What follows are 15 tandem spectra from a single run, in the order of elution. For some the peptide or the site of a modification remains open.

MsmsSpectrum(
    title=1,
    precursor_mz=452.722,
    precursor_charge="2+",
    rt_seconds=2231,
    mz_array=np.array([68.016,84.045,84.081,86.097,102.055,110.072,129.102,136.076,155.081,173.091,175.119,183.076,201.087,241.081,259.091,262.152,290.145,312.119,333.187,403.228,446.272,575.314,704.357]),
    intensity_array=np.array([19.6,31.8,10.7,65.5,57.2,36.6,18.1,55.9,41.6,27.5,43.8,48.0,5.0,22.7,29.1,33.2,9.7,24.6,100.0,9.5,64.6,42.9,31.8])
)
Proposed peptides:
- EAEELASR, very high
Calculated monoisotopic mass: 903.4298 Da; From protein: Protein translocase subunit SecA (secA, Q88N69)
Interpreted peaks:
333.187 y3+
86.097 immonium L/I
446.272 y4+
102.055 a1+
183.076 b2-H2O+
175.119 y1+
575.314 y5+
262.152 y2+
84.045 immonium E-H2O
704.357 y6+
259.091 internal-EE
173.091 a2+
312.119 b3-H2O+
241.081 internal-EE-H2O
201.087 b2+

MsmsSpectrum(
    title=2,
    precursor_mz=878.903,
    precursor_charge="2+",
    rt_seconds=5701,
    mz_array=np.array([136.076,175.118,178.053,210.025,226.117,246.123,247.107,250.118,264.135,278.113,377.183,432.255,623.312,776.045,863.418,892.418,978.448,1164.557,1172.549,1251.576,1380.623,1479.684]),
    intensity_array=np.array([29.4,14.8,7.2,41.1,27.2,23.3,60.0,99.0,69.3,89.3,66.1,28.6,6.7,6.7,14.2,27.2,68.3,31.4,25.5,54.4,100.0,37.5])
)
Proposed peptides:
- NYVESSVDTSQDGLSR, very high
Calculated monoisotopic mass: 1755.7911 Da; From protein: ImcF-like family protein (PP_3091, Q88IA8)
Interpreted peaks:
1380.623 y13+
250.118 a2+
278.113 b2+
978.448 y9+
377.183 b3+
1251.576 y12+
1479.684 y14+
1164.557 y11+
136.076 immonium Y
432.255 y4+
175.118 y1+
863.418 y8+

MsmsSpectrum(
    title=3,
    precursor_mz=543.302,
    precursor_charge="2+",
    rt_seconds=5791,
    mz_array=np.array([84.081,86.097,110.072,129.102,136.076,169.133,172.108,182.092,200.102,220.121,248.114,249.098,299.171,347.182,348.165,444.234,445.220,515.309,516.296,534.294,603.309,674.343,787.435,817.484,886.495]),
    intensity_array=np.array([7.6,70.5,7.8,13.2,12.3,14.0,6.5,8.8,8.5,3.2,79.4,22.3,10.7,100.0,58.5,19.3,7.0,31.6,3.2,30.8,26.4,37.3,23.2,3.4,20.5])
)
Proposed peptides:
- QAVLAGELER, high
Calculated monoisotopic mass: 1084.5877 Da; From protein: ATP-grasp fold RimK-type domain-containing protein (PP_3706, Q88GL5)
Interpreted peaks:
86.097 immonium L/I
674.343 y6+
534.294 prec-H2O++
603.309 y5+
787.435 y7+
886.495 y8+
299.171 b3+
182.092 b2-H2O+
200.102 b2+
172.108 a2+

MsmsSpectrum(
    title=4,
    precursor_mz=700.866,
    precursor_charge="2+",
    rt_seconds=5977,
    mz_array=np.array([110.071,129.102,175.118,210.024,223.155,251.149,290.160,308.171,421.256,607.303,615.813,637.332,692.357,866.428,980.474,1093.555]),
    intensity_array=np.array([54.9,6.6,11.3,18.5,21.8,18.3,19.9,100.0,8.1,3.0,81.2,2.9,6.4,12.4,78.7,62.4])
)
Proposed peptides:
- AVHINTQFEVSR, very high
Calculated monoisotopic mass: 1399.7208 Da; From protein: Probable malate:quinone oxidoreductase 1 (mqo1, Q88PU7)
Interpreted peaks:
308.171 b3+
615.813 y10++
980.474 y8+
1093.555 y9+
110.071 immonium H
223.155 internal-HI-CO
290.160 b3-H2O+
251.149 internal-HI
866.428 y7+
175.118 y1+
421.256 b4+
692.357 prec-NH3++
607.303 y10-NH3++
637.332 y5+

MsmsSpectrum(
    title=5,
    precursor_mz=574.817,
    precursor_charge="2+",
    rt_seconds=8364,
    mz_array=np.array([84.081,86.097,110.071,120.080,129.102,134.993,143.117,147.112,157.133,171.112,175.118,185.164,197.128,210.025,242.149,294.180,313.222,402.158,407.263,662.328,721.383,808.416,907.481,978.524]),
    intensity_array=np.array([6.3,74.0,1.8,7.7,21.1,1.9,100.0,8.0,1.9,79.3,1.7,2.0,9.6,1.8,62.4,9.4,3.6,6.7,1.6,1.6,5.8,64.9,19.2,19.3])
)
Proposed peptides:
- GLAVSDQALFK, very high
Calculated monoisotopic mass: 1147.6237 Da; From protein: DUF4917 domain-containing protein (PP_1406, Q88N10)
Interpreted peaks:
143.117 a2+
171.112 b2+
86.097 immonium L/I
808.416 y7+
242.149 b3+
129.102 y1-H2O+
978.524 y9+
907.481 y8+
294.180 y2+
147.112 y1+
120.080 immonium F
402.158 internal-SDQA
84.081 immonium K-NH3
721.383 y6+
407.263 y3+

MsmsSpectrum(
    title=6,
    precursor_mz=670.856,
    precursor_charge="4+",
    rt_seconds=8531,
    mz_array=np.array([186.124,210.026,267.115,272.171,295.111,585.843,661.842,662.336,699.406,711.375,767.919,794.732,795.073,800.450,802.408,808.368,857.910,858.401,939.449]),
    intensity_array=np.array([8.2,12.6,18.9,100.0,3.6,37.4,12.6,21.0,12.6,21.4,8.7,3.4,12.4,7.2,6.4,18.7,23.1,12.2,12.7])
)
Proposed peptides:
- LGKGFDEVDGKIVLQAAHEQDLAAR, high
Calculated monoisotopic mass: 2679.3980 Da; From protein: Arginine--tRNA ligase (argS, Q88CU1)
Interpreted peaks:
711.375 y13++
939.449 y8+
661.842 y12++
767.919 y14++
800.450 b15++
802.408 y7+
794.732 y22+++

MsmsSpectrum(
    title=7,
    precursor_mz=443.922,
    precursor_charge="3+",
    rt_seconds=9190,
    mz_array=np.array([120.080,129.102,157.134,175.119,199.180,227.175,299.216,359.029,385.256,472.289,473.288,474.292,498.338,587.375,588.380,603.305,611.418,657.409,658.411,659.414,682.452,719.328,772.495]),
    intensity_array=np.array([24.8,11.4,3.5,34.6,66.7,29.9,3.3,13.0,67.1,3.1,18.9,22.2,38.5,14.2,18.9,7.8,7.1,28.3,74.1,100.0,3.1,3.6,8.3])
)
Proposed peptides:
- DKEFQAILPLR, very high
Calculated monoisotopic mass: 1328.7452 Da; From protein: DNA topoisomerase 4 subunit B (parE, Q88DB2)
Interpreted peaks:
385.256 y3+
498.338 y4+
175.119 y1+
120.080 immonium F
611.418 y5+
719.328 b6+
682.452 y6+

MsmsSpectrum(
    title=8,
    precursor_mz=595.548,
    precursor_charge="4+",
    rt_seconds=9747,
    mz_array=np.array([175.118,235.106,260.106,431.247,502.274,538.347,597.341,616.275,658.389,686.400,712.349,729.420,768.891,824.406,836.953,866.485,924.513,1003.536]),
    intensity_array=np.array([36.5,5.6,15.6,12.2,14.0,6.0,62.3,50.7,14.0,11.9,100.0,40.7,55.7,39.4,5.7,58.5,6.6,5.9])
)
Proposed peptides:
- VC(+57.02)LNEVQIGMTMHHAGIELAR, high
Calculated monoisotopic mass: 2378.1657 Da; From protein: Enoyl-CoA hydratase/isomerase family protein (PP_1845, Q88LT2)
Interpreted peaks:
712.349 y13++
866.485 y8+
768.891 y14++
616.275 b5+
729.420 y7+
824.406 y15-NH3++
175.118 y1+
260.106 b2+
658.389 y6+
502.274 y9++
1003.536 y9+

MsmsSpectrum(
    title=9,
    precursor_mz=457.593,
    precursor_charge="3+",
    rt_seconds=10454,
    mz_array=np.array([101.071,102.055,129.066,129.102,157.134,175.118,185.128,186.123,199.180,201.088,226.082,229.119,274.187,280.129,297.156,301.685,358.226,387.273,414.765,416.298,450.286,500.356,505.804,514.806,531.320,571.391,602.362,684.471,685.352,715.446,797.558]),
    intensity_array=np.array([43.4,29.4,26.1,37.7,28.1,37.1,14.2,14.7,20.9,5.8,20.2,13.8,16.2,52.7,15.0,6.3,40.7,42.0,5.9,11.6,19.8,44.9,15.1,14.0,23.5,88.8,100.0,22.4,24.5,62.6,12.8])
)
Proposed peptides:
- ENVEALIADLKR, very high
Calculated monoisotopic mass: 1369.7565 Da; From protein: Large ribosomal subunit protein uL1 (rplA, Q88QP4)
Interpreted peaks:
602.362 y5+
715.446 y6+
358.226 y6++
175.118 y1+
102.055 a1+
157.134 internal-AL-CO
531.320 y4+
226.082 b2-H2O+
450.286 y8++
505.804 y9-H2O++
185.128 internal-AL
514.806 y9++
229.119 internal-VE
416.298 y3+
301.685 y5++
414.765 y7++
201.088 internal-EA
Likely co-fragmented peptide: GAEEGKLIALIVR (3+), giving b2+ 129.066, y2+ 274.187, y3+ 387.273, y4+ 500.356, y5+ 571.391, y6+ 684.471, b7+ 685.352, y7+ 797.558

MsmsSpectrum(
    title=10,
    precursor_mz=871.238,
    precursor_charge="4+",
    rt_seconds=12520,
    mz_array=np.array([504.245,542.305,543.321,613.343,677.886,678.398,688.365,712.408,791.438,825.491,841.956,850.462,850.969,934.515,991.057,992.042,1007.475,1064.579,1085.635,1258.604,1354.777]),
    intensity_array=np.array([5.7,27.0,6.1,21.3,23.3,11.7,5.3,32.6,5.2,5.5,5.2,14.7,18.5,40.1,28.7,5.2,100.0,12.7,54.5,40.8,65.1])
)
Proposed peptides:
- GLKPLAVIHGHAAFADTPALFPTAPIGAIDKLMK, low
Interpreted peaks:
1354.777 y13+
1085.635 y10+
934.515 b19++
991.057 b20++
677.886 y13++
850.969 b17++ 13C
850.462 b17++
1064.579 b21++
543.321 y10++
791.438 b16-NH3++
841.956 b17-NH3++

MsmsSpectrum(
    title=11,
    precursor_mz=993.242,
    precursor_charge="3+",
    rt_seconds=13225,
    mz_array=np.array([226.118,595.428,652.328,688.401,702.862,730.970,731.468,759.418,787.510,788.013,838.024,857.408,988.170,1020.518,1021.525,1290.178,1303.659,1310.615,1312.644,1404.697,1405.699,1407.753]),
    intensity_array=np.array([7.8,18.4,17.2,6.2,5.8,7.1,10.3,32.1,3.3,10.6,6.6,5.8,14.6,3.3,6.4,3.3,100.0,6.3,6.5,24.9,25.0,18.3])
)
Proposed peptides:
- RLIVIKQPIGVTAAITPWNFPAAMITR, low
Interpreted peaks:
1303.659 y11+
759.418 y7+
1405.699 y12+ 13C
1404.697 y12+
595.428 b5+
652.328 y11++
731.468 b14++ 13C
226.118 internal-QP
730.970 b14++
838.024 b16++
702.862 y12++
787.510 b15++
1020.518 y9+

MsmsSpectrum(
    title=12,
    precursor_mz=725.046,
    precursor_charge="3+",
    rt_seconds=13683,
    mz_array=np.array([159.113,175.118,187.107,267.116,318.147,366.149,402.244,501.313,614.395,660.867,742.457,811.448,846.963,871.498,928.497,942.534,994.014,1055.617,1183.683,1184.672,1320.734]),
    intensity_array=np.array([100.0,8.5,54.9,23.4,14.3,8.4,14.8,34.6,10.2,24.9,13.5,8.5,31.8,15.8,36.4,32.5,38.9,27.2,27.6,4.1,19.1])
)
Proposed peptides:
- SVMYAMAVHQLAEQLVQVR, very high
Calculated monoisotopic mass: 2172.1184 Da; From protein: Membrane-bound lytic murein transglycosylase B (mltB, Q88DM0)
Interpreted peaks:
159.113 a2+
187.107 b2+
994.014 y17++
928.497 y16++
501.313 y4+
942.534 y8+
846.963 y15++
1183.683 y10+
1055.617 y9+
660.867 y11++
1320.734 y11+
871.498 y7+
402.244 y3+
318.147 b3+
742.457 y6+
614.395 y5+
175.118 y1+
811.448 y14++
366.149 internal-MYA

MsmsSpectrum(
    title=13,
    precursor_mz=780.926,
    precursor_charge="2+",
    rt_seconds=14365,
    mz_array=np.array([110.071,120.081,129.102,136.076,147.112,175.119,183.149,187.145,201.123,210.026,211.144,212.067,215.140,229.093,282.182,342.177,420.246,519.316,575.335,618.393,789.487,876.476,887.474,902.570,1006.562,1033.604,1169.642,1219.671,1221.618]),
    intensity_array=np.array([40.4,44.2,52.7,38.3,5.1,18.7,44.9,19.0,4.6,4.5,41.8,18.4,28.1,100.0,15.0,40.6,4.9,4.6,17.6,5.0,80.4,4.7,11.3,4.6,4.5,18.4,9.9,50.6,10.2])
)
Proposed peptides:
- NNLGEMIPLATFLK, moderate
- NNIGEMIPLATFLK, very low
Leucine and isoleucine cannot be told apart here.
Interpreted peaks (best match):
229.093 b2+
789.487 y7+
129.102 y1-H2O+
1219.671 y11+
183.149 internal-IP-CO
120.081 immonium F
211.144 internal-IP
342.177 b3+
212.067 b2-NH3+
1033.604 y9+
282.182 internal-PLA
147.112 y1+
902.570 y8+

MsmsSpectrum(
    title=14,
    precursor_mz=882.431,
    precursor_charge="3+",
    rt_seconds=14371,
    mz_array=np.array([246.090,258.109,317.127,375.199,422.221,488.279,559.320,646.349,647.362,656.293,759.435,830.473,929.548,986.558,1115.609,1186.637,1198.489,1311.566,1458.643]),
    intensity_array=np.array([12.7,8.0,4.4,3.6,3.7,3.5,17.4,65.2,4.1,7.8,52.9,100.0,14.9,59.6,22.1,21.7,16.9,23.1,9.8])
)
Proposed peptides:
- MNAFNYRDGELFAEGVALSAIAER picked at isotope +1, high
Calculated monoisotopic mass: 2643.2751 Da
Interpreted peaks:
830.473 y8+
646.349 y6+
986.558 y10+
759.435 y7+
1311.566 b11+
1115.609 y11+
1186.637 y12+
559.320 y5+
1198.489 b10+
929.548 y9+
246.090 b2+
1458.643 b12+
258.109 internal-AEG
656.293 b11++
317.127 b3+
375.199 y3+
488.279 y4+

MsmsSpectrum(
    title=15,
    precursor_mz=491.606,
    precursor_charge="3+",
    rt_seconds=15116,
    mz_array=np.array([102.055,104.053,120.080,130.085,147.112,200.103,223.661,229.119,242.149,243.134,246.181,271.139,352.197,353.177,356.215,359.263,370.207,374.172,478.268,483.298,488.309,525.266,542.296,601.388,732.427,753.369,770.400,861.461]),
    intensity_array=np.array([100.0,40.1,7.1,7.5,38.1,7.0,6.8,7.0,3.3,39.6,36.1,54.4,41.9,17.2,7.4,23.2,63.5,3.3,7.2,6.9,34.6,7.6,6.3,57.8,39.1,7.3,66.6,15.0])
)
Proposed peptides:
- QAAVIEEMLELVK, very high
Calculated monoisotopic mass: 1471.7956 Da; From protein: ABC transporter, ATP-binding protein (PP_1078, Q88NX5)
Interpreted peaks:
102.055 immonium E
370.207 b4+
601.388 y5+
271.139 b3+
352.197 b4-H2O+
104.053 immonium M
243.134 internal-IE
732.427 y6+
147.112 y1+
246.181 y2+
488.309 y4+
359.263 y3+
353.177 b4-NH3+
861.461 y7+
130.085 y1-NH3+
356.215 internal-LEL
200.103 b2+
483.298 b5+
242.149 internal-AAV
374.172 internal-EML

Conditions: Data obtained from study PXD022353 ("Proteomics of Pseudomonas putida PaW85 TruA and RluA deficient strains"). Sampled organism(s): Pseudomonas putida KT2440. Recorded for this sample: strain: PaW85 (KT2440 isogenic); material: whole cells; genotype: rluA deletion; medium: M9 glucose + casamino acids; time: mid-log phase. The digesting enzyme was trypsin. Spectrometer: LTQ Orbitrap XL.